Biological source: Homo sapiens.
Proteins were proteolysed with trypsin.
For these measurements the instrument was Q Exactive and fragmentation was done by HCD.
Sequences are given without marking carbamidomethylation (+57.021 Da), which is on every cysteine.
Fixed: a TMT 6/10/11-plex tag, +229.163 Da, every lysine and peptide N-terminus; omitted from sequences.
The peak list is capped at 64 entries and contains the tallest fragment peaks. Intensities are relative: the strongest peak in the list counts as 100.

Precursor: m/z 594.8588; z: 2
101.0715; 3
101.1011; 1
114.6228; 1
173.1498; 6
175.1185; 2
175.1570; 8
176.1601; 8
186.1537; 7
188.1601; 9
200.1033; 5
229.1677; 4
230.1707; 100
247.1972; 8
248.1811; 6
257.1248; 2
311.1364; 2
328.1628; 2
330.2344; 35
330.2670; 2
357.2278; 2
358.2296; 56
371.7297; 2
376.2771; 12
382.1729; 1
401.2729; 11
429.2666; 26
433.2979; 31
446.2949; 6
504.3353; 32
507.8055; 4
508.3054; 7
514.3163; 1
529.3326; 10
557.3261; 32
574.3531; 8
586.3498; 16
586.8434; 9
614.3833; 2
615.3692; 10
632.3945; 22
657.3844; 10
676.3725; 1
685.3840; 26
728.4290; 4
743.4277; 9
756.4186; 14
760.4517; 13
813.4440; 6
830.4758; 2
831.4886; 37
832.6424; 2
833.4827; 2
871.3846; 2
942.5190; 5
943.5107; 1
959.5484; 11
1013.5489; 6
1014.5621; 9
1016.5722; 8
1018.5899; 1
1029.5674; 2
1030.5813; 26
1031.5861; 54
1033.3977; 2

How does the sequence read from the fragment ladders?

The precursor ion (m/z 594.8588, charge 2+) has a neutral mass of 1187.703 Da.

y ladder, read from the C-terminal end, beginning with water plus a proton (19.018):
y1 376.2771: +357.2593 = K(+229.16)
y2 433.2979: +57.0208 = G
y3 504.3353: +71.0374 = A
y4 632.3945: +128.0592 = Q
y5 760.4517: +128.0572 = Q
y6 831.4886: +71.0369 = A
Last y ion to MH+: 357.22 = Q with the terminal +229.16

b-ion series, N-terminus onward, starting at 1.007 (a proton):
b1 358.2296: +357.2223 = Q with the terminal +229.16
b2 429.2666: +71.0370 = A
b3 557.3261: +128.0595 = Q
b4 685.3840: +128.0579 = Q
b5 756.4186: +71.0346 = A
b6 813.4440: +57.0254 = G
The last b ion falls 357.26 short of MH+ minus water, which corresponds to K(+229.16)

The spectrum is assigned to QAQQAGK, calculated mass 1187.703 Da.

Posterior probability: 99%
Assignments:
m/z 101.07: immonium Q
m/z 200.10: int(AQ)
m/z 230.17: cleaved tag
m/z 257.12: int(QQ)
m/z 328.16: int(AQQ)
m/z 330.23: a1
m/z 358.23: b1
m/z 376.28: y1
m/z 401.27: a2
m/z 429.27: b2
m/z 433.30: y2
m/z 504.34: y3
m/z 529.33: a3
m/z 557.33: b3
m/z 586.35: prec-17(2+)
m/z 614.38: y4-18
m/z 615.37: y4-17
m/z 632.39: y4
m/z 657.38: a4
m/z 685.38: b4
m/z 728.43: a5
m/z 743.43: y5-17
m/z 756.42: b5
m/z 760.45: y5
m/z 813.44: b6
m/z 831.49: y6